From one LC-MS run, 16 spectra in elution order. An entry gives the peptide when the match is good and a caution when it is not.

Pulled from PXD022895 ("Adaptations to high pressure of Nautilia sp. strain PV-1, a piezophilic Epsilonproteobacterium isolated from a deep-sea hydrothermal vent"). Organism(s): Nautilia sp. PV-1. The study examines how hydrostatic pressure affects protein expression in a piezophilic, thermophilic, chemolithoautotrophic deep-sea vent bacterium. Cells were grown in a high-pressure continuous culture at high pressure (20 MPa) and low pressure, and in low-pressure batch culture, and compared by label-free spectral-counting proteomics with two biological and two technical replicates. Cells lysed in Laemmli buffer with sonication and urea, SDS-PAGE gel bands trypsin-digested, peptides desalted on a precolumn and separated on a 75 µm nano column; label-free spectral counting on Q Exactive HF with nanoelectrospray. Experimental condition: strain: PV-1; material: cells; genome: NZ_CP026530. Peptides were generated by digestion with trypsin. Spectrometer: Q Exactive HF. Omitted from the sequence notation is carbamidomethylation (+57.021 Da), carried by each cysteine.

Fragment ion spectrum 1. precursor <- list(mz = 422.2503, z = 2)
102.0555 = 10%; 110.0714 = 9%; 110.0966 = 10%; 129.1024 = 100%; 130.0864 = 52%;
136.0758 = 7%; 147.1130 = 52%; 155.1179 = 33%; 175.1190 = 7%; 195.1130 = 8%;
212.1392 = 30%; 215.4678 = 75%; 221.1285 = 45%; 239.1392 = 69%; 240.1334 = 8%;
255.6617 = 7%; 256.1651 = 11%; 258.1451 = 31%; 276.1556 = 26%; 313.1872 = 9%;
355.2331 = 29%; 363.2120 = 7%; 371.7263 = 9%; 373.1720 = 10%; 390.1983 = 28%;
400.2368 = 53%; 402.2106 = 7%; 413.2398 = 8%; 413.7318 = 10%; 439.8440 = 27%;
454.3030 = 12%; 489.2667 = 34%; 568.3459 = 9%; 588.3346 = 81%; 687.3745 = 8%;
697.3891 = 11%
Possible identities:
- [Delta:H(2)C(2)]-TKVVNEK (0.85)
Mods: an acetaldehyde adduct on the N-terminus
Observed mass: 842.486 Da
Fragment assignments: 147.1130 y1 | 276.1556 y2 | 390.1983 y3 | 489.2667 y4 | 588.3346 y5 | 256.1651 b2 | 355.2331 b3 | 454.3030 b4 | 568.3459 b5 | 697.3891 b6 | 129.1024 y1-18 | 130.0864 y1-17 | 258.1451 y2-18 | 373.1720 y3-17 | 239.1392 b2-17 | 313.1872 internal VVN | 102.0555 immonium E

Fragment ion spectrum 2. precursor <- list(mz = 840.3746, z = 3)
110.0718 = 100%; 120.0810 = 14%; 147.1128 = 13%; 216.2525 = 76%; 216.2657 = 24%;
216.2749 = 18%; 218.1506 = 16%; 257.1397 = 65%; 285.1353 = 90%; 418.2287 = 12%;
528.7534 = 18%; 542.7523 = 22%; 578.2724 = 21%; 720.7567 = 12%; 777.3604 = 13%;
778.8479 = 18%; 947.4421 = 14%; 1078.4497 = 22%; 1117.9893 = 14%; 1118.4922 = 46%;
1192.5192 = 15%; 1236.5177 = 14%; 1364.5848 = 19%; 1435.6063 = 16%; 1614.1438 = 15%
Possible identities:
- HFSSGVQFGHAGASAN[Deamidated]ADEETAEAK (0.90)
Mods: deamidation on N16
Formula: C106H155N31O41
Observed mass: 2518.102 Da
Fragment assignments: 147.1128 y1 | 218.1506 y2 | 418.2287 y4 | 777.3604 y7 | 1078.4497 y10 | 1236.5177 y12 | 1364.5848 y14 | 1435.6063 y15 | 1117.9893 y23(2+) | 285.1353 b2 | 947.4421 b9 | 542.7523 b10(2+) | 578.2724 b11(2+) | 778.8479 b16(2+) | 257.1397 a2 | 110.0718 immonium H | 120.0810 immonium F

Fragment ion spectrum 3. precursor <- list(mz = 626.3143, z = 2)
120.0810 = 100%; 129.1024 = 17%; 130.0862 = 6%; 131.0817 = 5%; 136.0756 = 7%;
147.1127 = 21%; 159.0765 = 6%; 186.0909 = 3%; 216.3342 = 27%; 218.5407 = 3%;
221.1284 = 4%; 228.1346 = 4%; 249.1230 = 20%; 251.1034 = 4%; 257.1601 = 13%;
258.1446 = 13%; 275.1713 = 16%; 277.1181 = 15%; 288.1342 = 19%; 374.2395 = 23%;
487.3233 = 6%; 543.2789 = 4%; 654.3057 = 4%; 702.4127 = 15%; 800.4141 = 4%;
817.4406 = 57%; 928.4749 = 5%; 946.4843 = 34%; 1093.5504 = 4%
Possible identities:
- GTFEN[Deamidated]NTLVQK (0.95)
Mods: deamidation on N5
Formula: C54H86N14O20
Observed mass: 1250.614 Da
Fragment assignments: 147.1127 y1 | 275.1713 y2 | 374.2395 y3 | 487.3233 y4 | 702.4127 y6 | 817.4406 y7 | 946.4843 y8 | 1093.5504 y9 | 159.0765 b2 | 129.1024 y1-18 | 130.0862 y1-17 | 257.1601 y2-18 | 258.1446 y2-17 | 800.4141 y7-17 | 928.4749 y8-18 | 288.1342 b3-18 | 131.0817 a2 | 221.1284 internal TF-28 | 228.1346 internal VQ | 249.1230 internal TF | 277.1181 internal FE | 120.0810 immonium F

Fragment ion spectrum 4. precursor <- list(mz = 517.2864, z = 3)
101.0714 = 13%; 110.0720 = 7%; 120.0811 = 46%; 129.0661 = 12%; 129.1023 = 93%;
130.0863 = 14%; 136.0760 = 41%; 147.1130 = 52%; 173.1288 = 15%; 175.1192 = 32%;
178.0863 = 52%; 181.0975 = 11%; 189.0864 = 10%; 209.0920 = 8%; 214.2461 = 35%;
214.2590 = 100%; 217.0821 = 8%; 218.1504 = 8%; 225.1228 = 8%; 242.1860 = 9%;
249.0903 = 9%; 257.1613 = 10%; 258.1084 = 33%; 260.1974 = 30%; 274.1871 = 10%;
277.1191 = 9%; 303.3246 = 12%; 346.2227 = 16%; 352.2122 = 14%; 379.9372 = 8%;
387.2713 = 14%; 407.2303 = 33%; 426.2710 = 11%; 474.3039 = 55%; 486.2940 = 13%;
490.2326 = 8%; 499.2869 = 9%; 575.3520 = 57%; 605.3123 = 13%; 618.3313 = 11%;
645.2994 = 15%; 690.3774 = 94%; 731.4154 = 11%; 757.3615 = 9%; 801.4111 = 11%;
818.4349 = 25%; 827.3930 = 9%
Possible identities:
- LKTM[Oxidation]QLQDTSLVR selected as M+1 (0.99)
Mods: oxidation on M4
Formula: C65H117N19O22S
Observed mass: 1548.837 Da (M+1 peak)
Fragment assignments: 175.1192 y1 | 274.1871 y2 | 387.2713 y3 | 474.3039 y4 | 575.3520 y5 | 690.3774 y6 | 818.4349 y7 | 242.1860 b2 | 618.3313 b5 | 731.4154 b6 | 257.1613 y2-17 | 801.4111 y7-17 | 426.2710 b4-64 | 490.2326 internal TM[Oxidation]QL | 101.0714 immonium Q

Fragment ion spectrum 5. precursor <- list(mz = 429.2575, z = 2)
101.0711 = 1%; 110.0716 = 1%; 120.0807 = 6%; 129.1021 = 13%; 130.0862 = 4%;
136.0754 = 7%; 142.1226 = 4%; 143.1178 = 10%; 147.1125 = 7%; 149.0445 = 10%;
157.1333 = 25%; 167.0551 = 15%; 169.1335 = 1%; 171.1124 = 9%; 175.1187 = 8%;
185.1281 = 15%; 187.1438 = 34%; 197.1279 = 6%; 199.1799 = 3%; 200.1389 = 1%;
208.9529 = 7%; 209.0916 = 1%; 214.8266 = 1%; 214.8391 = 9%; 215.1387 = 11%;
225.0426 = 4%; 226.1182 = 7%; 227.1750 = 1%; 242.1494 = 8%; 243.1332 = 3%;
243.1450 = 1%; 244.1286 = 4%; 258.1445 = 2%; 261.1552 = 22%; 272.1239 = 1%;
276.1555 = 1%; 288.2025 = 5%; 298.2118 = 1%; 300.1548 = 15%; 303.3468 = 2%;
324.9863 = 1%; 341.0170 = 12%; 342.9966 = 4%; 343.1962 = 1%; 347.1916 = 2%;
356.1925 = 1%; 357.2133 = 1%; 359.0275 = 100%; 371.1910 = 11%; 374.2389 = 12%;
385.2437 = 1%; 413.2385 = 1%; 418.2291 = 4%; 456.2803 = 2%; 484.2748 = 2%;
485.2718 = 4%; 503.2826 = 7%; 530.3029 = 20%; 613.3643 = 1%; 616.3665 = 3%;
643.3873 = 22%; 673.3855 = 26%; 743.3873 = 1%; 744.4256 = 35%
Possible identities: no confident match
Observed mass: 856.500 Da

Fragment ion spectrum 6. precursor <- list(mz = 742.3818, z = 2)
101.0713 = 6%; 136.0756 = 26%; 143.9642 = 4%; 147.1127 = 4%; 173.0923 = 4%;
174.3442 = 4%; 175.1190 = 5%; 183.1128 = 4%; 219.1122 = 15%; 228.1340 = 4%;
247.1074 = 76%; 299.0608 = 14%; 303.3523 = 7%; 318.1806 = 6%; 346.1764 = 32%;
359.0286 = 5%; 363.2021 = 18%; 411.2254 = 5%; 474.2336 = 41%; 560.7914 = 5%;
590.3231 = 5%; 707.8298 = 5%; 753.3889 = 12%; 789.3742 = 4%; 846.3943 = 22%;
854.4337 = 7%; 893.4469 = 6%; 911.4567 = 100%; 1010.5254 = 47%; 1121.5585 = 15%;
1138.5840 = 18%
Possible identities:
- [Delta:H(2)C(2)]-YGVQVGTYTSQVR (0.90)
Mods: an acetaldehyde adduct on the N-terminus
Observed mass: 1482.749 Da
Fragment assignments: 175.1190 y1 | 590.3231 y5 | 753.3889 y6 | 854.4337 y7 | 911.4567 y8 | 1010.5254 y9 | 1138.5840 y10 | 247.1074 b2 | 346.1764 b3 | 474.2336 b4 | 893.4469 y8-18 | 1121.5585 y10-17 | 560.7914 y10-18(2+) | 219.1122 a2 | 318.1806 a3 | 228.1340 internal VQ | 101.0713 immonium Q | 136.0756 immonium Y

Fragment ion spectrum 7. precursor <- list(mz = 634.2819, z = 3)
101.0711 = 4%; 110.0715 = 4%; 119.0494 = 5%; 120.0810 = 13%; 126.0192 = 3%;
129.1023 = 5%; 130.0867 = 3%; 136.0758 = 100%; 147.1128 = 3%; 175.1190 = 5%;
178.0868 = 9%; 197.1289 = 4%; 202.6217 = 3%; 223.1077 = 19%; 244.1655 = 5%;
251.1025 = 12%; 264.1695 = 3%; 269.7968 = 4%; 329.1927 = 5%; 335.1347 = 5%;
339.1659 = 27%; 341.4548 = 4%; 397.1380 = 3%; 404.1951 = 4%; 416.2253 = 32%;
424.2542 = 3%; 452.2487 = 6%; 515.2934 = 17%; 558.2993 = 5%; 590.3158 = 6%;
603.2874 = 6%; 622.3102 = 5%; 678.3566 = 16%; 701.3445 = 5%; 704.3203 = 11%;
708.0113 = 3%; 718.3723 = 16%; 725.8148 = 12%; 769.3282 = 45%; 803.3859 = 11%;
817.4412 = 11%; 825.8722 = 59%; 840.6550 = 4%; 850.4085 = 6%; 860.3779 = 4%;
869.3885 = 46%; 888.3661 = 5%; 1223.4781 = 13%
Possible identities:
- YSISNTAEYGDYVSGPR + a sodium ion in place of a proton (+21.982 Da) (site open) (0.90)
Observed mass: 1899.824 Da
Fragment assignments: 175.1190 y1 | 329.1927 y3 | 416.2253 y4 | 515.2934 y5 | 678.3566 y6 | 850.4085 y8 | 725.8148 y13(2+) | 769.3282 y14(2+) | 825.8722 y15(2+) | 869.3885 y16(2+) | 251.1025 b2 | 888.3661 b8 | 1223.4781 b11 | 860.3779 y16-18(2+) | 223.1077 a2 | 136.0758 immonium Y

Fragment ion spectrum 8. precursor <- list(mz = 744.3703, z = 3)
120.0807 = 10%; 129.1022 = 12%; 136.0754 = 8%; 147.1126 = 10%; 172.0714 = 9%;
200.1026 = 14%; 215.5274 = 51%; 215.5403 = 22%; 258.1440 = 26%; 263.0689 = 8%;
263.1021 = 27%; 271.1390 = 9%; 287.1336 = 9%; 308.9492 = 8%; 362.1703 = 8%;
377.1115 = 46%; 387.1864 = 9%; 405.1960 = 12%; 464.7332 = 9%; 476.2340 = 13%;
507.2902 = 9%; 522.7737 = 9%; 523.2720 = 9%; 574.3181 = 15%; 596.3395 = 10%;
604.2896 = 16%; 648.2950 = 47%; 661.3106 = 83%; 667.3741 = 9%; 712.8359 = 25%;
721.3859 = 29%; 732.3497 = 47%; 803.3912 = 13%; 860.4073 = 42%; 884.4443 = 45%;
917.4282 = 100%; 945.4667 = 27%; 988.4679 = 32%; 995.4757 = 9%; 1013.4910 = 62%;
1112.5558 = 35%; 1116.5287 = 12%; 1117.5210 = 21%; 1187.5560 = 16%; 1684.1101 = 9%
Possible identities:
- FDVSAQPTVVAGAAGGAAGGAGE[Methyl]EK (0.55)
Observed mass: 2230.089 Da
Fragment assignments: 147.1126 y1 | 476.2340 y4 | 604.2896 y6 | 661.3106 y7 | 732.3497 y8 | 803.3912 y9 | 860.4073 y10 | 917.4282 y11 | 988.4679 y12 | 1116.5287 y14 | 1187.5560 y15 | 263.1021 b2 | 362.1703 b3 | 648.2950 b6 | 945.4667 b9 | 129.1022 y1-18 | 258.1440 y2-18 | 200.1026 internal AQ | 271.1390 internal AGAA | 287.1336 internal SAQ | 120.0807 immonium F

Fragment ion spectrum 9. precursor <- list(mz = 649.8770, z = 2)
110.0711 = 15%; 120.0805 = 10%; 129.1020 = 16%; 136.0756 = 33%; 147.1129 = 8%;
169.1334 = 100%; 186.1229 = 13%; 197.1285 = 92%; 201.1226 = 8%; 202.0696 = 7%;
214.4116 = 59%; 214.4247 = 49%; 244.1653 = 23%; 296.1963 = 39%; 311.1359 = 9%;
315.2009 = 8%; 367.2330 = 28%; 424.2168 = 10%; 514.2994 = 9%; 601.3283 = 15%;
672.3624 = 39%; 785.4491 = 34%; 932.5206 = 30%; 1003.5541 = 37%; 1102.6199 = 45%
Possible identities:
- PVVAFIAGQTAPK (0.99)
Mods: none
Formula: C61H99N15O16
Observed mass: 1297.739 Da
Fragment assignments: 147.1129 y1 | 244.1653 y2 | 315.2009 y3 | 601.3283 y6 | 672.3624 y7 | 785.4491 y8 | 932.5206 y9 | 1003.5541 y10 | 1102.6199 y11 | 197.1285 b2 | 296.1963 b3 | 367.2330 b4 | 514.2994 b5 | 129.1020 y1-18 | 169.1334 a2 | 120.0805 immonium F

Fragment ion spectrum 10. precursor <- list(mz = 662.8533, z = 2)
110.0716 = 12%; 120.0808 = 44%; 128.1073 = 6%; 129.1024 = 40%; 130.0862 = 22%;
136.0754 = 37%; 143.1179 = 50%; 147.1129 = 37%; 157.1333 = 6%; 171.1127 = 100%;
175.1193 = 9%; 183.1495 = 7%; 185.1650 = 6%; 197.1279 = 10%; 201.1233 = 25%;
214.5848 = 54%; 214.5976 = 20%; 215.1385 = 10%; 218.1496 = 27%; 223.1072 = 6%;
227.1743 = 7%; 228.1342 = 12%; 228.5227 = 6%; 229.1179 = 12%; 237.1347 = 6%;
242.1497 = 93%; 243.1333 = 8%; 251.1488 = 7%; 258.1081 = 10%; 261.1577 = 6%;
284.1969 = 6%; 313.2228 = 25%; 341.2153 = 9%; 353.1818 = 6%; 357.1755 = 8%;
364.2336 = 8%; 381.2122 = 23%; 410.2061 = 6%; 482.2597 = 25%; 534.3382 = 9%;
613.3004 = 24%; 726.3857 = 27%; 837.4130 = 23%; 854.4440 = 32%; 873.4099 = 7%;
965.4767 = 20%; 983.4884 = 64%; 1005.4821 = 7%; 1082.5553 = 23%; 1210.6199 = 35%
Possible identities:
- IGAVEQLMTYAK selected as M+1 (0.99)
Mods: none
Formula: C59H98N14O18S
Observed mass: 1323.692 Da (M+1 peak)
Fragment assignments: 147.1129 y1 | 218.1496 y2 | 381.2122 y3 | 482.2597 y4 | 613.3004 y5 | 726.3857 y6 | 854.4440 y7 | 983.4884 y8 | 1082.5553 y9 | 1210.6199 y11 | 171.1127 b2 | 242.1497 b3 | 341.2153 b4 | 129.1024 y1-18 | 130.0862 y1-17 | 201.1233 y2-17 | 837.4130 y7-17 | 965.4767 y8-18 | 143.1179 a2 | 313.2228 a4 | 228.1342 internal GAV | 229.1179 internal VE | 258.1081 internal EQ | 357.1755 internal VEQ | 136.0754 immonium Y

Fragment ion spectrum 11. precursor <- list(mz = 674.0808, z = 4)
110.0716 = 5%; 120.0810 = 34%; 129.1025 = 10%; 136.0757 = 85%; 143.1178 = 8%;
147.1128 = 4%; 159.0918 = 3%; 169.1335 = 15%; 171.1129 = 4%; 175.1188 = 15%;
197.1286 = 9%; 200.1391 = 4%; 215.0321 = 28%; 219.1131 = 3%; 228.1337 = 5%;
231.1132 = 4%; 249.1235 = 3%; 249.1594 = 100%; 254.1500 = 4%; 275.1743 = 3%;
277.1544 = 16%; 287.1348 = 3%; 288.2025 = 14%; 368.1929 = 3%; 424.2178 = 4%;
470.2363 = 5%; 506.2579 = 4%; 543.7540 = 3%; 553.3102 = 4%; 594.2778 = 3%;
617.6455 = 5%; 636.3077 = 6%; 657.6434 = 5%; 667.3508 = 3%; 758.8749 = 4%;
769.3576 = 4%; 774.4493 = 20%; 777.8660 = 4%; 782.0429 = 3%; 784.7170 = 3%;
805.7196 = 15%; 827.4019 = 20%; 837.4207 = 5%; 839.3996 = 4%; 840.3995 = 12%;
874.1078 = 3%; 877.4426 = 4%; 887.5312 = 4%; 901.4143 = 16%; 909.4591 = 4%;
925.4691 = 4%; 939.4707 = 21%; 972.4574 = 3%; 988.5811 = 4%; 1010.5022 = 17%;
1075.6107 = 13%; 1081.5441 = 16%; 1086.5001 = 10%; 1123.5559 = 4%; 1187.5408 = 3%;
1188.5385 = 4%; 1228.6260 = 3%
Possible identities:
- YIAGVFAHADAVAAFTNASM[Oxidation]NSYKR selected as M+2 (0.90)
Mods: oxidation on M20
Formula: C120H179N33O36S
Observed mass: 2692.294 Da (M+2 peak)
Fragment assignments: 175.1188 y1 | 553.3102 y4 | 667.3508 y5 | 901.4143 y7 | 972.4574 y8 | 1086.5001 y9 | 543.7540 y9(2+) | 1187.5408 y10 | 594.2778 y10(2+) | 782.0429 y22(3+) | 805.7196 y23(3+) | 277.1544 b2 | 939.4707 b19(2+) | 837.4207 y7-64 | 1123.5559 y10-64 | 249.1594 a2 | 143.1178 internal AV-28 | 171.1129 internal AV | 219.1131 internal FA | 228.1337 internal AGV | 231.1132 internal FT-18 | 249.1235 internal FT | 287.1348 internal TNA | 110.0716 immonium H | 120.0810 immonium F | 136.0757 immonium Y | 1188.5385 y10 M+1

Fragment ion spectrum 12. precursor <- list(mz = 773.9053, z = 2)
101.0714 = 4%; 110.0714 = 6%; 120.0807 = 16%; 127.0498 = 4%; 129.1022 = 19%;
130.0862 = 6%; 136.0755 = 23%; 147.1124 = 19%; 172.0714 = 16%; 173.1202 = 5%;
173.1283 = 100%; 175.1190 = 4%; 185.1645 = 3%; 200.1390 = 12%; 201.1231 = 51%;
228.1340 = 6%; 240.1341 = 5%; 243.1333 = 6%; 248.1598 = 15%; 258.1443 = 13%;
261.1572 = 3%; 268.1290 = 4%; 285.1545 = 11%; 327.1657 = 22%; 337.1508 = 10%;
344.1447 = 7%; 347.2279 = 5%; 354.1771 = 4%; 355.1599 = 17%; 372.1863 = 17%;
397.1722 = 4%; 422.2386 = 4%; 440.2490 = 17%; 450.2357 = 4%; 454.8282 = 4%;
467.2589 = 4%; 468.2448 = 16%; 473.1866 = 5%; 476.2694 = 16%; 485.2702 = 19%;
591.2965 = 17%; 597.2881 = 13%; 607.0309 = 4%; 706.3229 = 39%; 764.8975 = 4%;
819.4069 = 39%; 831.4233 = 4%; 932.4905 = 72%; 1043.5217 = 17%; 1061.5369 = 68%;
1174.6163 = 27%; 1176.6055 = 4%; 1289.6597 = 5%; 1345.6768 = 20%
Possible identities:
- SLGNLELLDDEVTK selected as M+1 (0.99)
Mods: none
Formula: C66H112N16O26
Observed mass: 1545.796 Da (M+1 peak)
Fragment assignments: 147.1124 y1 | 248.1598 y2 | 347.2279 y3 | 476.2694 y4 | 591.2965 y5 | 706.3229 y6 | 819.4069 y7 | 932.4905 y8 | 1061.5369 y9 | 1174.6163 y10 | 1345.6768 y12 | 201.1231 b2 | 258.1443 b3 | 372.1863 b4 | 485.2702 b5 | 129.1022 y1-18 | 130.0862 y1-17 | 1043.5217 y9-18 | 240.1341 b3-18 | 354.1771 b4-18 | 355.1599 b4-17 | 467.2589 b5-18 | 468.2448 b5-17 | 597.2881 b6-17 | 173.1283 a2 | 172.0714 internal GN | 200.1390 internal NL-28 | 228.1340 internal NL | 243.1333 internal LE | 285.1545 internal LGN | 344.1447 internal LDD | 473.1866 internal LDDE

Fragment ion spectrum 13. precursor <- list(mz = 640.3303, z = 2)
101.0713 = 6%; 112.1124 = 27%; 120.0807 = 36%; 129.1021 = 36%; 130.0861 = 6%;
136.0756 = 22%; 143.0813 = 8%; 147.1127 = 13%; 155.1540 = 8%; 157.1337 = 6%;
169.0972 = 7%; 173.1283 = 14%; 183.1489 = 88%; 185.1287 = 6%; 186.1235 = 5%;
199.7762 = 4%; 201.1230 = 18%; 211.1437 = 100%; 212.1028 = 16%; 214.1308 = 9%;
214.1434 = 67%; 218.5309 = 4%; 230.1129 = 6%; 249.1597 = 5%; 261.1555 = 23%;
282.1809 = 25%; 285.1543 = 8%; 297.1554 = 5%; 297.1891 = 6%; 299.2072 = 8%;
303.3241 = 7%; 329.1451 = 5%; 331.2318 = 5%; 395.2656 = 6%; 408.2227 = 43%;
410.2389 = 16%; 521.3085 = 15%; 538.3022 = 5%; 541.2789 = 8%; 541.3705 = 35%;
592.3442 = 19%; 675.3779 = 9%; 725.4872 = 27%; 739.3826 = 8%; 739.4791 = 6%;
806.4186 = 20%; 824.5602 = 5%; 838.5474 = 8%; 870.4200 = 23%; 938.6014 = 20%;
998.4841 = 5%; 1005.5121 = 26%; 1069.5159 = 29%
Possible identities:
- [Delta:H(2)C(2)]-IAAQMM[Oxidation]AIFGGK (0.85)
Mods: an acetaldehyde adduct on the N-terminus and oxidation on M6
Observed mass: 1278.646 Da
Fragment assignments: 147.1127 y1 | 261.1555 y3 | 408.2227 y4 | 521.3085 y5 | 592.3442 y6 | 739.3826 y7 | 870.4200 y8 | 998.4841 y9 | 1069.5159 y10 | 211.1437 b2 | 282.1809 b3 | 410.2389 b4 | 541.2789 b5 | 129.1021 y1-18 | 130.0861 y1-17 | 186.1235 y2-18 | 675.3779 y7-64 | 806.4186 y8-64 | 1005.5121 y10-64 | 112.1124 a1 | 183.1489 a2 | 143.0813 internal AA | 157.1337 internal AI-28 | 185.1287 internal AI | 101.0713 immonium Q | 120.0807 immonium F

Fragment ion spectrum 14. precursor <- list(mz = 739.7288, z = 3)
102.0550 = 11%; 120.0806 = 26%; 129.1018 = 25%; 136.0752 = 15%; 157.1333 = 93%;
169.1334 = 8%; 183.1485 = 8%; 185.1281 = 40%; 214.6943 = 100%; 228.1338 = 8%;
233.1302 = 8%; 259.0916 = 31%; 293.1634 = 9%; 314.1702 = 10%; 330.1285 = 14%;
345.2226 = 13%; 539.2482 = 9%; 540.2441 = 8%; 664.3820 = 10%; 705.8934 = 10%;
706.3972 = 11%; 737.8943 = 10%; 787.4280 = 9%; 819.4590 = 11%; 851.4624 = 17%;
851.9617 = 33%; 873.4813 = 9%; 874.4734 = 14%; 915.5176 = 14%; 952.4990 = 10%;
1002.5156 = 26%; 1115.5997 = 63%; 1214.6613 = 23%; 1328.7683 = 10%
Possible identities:
- AIEEAGAVM[Oxidation]LVIEGVKEDVAR selected as M+2 (0.99)
Mods: oxidation on M9
Formula: C95H163N25O33S
Observed mass: 2216.165 Da (M+2 peak)
Fragment assignments: 345.2226 y3 | 873.4813 y8 | 1002.5156 y9 | 1115.5997 y10 | 1214.6613 y11 | 664.3820 y12(2+) | 737.8943 y13(2+) | 787.4280 y14(2+) | 851.4624 y16(2+) | 185.1281 b2 | 314.1702 b3 | 705.8934 y13-64(2+) | 819.4590 y16-64(2+) | 157.1333 a2 | 228.1338 internal GAV | 259.0916 internal EE | 330.1285 internal EEA | 102.0550 immonium E | 706.3972 y13-64(2+) M+1 | 851.9617 y16(2+) M+1

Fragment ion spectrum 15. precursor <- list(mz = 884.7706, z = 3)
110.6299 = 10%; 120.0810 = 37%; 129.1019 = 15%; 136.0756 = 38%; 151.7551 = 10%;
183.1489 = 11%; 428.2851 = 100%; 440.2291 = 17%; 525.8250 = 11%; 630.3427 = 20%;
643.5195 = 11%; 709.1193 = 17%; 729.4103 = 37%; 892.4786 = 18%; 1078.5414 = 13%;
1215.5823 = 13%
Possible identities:
- EALQNYYLNLGFM[Oxidation]DAYVSDPLAK selected as M+1 (0.55)
Observed mass: 2651.290 Da (M+1 peak)
Fragment assignments: 428.2851 y4 | 630.3427 y6 | 729.4103 y7 | 892.4786 y8 | 1078.5414 y10 | 129.1019 y1-18 | 120.0810 immonium F | 136.0756 immonium Y

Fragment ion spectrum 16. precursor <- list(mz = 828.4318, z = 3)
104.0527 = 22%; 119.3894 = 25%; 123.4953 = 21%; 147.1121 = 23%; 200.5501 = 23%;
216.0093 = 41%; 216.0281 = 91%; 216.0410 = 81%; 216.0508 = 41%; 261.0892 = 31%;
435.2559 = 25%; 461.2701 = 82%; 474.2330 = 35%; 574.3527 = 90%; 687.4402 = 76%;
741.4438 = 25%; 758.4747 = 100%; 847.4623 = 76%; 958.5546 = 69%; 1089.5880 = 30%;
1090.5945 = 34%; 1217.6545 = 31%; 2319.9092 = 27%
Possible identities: no confident match
Observed mass: 2482.274 Da